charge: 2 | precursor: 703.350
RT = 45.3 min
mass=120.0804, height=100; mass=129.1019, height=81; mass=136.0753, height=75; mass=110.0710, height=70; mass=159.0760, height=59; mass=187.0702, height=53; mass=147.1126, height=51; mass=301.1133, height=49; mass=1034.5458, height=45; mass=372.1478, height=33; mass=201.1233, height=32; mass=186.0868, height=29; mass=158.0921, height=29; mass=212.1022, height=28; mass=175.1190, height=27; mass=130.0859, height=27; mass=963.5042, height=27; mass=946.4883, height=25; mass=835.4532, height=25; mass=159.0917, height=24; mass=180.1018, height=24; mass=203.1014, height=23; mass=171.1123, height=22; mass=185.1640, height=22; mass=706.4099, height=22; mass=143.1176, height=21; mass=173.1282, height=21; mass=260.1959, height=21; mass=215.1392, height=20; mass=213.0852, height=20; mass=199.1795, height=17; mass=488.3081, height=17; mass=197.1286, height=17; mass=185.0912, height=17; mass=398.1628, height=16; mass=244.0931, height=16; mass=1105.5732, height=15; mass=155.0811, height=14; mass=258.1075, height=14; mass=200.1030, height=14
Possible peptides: {"DANAAQEAFDILK": 0.99}
Chemical formula: C61H96N16O22 | Calculated monoisotopic mass: 1404.6885 Da | Share of listed intensity explained: 58% | Bond coverage: 9 of 12 | Measured neutral mass: 1404.685 Da | Residues whose order the peaks leave open: D1-A2, A8-F9, D10-I11
Fragment assignments: 120.0804 [imm. F], 129.1019 [y1-H2O], 159.0760 [a2], 187.0702 [b2], 147.1126 [y1], 301.1133 [b3], 1034.5458 [y9], 372.1478 [b4], 186.0868 [internal AN], 158.0921 [internal AN-CO], 130.0859 [y1-NH3], 963.5042 [y8], 946.4883 [y8-NH3], 835.4532 [y7], 706.4099 [y6], 260.1959 [y2], 488.3081 [y4], 1105.5732 [y10], 258.1075 [internal QE], 200.1030 [internal AQ]

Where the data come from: Recorded for this sample: organism: human gut metagenome; material: feces (ex vivo cultured gut microbiota). The proteins had been digested by trypsin. Instrument: Orbitrap Exploris 480; fragmentation: HCD.